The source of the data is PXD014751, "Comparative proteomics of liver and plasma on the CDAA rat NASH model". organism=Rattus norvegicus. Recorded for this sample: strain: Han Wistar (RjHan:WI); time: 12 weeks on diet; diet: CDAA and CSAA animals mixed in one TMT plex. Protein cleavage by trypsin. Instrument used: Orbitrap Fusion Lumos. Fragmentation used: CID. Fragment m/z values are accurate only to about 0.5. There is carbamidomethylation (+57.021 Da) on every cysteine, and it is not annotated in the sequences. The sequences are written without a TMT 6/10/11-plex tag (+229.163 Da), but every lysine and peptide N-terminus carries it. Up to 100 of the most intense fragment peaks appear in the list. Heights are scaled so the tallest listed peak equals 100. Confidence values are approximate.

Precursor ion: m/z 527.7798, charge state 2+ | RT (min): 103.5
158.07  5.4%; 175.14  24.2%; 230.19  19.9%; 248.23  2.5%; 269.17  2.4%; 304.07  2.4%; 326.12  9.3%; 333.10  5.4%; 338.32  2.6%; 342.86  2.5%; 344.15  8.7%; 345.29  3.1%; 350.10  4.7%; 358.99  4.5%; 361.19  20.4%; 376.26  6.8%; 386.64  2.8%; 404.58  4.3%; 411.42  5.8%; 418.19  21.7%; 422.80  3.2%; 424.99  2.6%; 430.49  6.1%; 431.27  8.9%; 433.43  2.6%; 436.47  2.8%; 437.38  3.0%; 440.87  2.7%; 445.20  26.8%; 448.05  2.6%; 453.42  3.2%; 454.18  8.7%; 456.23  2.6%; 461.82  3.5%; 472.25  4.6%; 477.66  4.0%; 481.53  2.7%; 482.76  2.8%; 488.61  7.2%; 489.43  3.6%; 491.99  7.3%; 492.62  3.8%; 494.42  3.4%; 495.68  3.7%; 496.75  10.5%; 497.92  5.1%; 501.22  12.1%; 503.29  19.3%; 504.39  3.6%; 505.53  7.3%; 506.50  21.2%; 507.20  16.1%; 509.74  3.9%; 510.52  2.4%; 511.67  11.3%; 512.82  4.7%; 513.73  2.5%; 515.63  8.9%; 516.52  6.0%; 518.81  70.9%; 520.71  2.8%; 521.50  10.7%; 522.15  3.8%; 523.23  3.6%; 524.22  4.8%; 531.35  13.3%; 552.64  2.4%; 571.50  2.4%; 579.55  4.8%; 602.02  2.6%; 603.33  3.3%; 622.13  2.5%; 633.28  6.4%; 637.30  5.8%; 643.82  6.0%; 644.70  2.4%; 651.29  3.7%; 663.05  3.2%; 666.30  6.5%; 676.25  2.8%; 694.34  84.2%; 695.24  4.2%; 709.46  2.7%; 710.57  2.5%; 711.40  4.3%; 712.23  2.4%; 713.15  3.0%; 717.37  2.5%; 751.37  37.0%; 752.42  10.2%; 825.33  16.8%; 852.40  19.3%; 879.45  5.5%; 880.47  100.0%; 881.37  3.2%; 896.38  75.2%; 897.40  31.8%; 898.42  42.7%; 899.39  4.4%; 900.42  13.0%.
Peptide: MGLYGER - very high
Mods: only the fixed ones
Molecular formula: C43[13C]4H76N11[15N]O13S
Precursor mass error: -2.8 ppm
Share of listed intensity explained: 45%
Bonds covered: 5 of 6
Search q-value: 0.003
Neutral mass: 1053.545 Da
Peptide ends: one end was not made by the enzyme
Residues whose order the peaks leave open: Y4-G5
Fragment matches: 158.07 is y1-17 | 175.14 is y1 | 304.07 is y2 | 344.15 is y3-17 | 361.19 is y3 or b1 | 418.19 is b2 | 503.29 is a3 | 507.20 is y4-17 | 518.81 is prec-18^2 | 524.22 is y4 | 531.35 is b3 | 637.30 is y5 | 694.34 is y6 | 695.24 is y6 M+1 | 751.37 is b5 | 752.42 is b5 M+1 | 852.40 is a6 | 880.47 is b6 | 881.37 is b6 M+1